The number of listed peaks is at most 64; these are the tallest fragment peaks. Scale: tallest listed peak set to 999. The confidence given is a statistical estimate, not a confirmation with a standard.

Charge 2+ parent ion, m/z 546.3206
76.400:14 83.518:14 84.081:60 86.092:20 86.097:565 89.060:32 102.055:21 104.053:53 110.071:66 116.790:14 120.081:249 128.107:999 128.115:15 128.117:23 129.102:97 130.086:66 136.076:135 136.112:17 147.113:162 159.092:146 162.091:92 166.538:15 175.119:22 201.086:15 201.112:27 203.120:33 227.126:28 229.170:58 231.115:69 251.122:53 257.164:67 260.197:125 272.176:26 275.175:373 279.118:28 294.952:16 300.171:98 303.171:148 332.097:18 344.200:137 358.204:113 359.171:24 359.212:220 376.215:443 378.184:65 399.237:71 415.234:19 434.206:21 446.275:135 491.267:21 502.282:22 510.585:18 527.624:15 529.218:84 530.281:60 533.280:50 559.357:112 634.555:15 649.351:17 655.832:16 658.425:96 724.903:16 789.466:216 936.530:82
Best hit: [Acetyl]-LFMVLWLK, very likely, 85%
Modifications: acetylation on the N-terminus | Molecular formula: C56H86N10O10S | Calculated mass: 1090.6249 Da | Precursor error: +1.6 ppm | Cleavages seen: 7 of 7 | From protein: Chloride intracellular channel protein 1 (CLIC1, O00299) | Location: 30-37 | Residues whose order the peaks leave open: none
Matched peaks: imm. K-NH3 84.081 | imm. L/I 86.097 | imm. M 104.053 | imm. F 120.081 | a1 128.107 | y1-H2O 129.102 | y1-NH3 130.086 | y1 147.113 | imm. W 159.092 | int MV-CO 203.120 | int MV 231.115 | int FM-CO 251.122 | y2 260.197 | int LW-CO 272.176 | a2 275.175 | int FM 279.118 | int LW 300.171 | b2 303.171 | int MVL 344.200 | int FMV 378.184 | int VLW 399.237 | b3 434.206 | y3 446.275 | int FMVL 491.267 | int MVLW 530.281 | b4 533.280 | y4 559.357 | y5 658.425 | y6 789.466 | y7 936.530

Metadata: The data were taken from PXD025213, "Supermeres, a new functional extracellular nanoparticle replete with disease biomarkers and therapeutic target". Organism(s): Homo sapiens. Proteins were subjected to digestion with trypsin. Measured on Q Exactive Plus (HCD).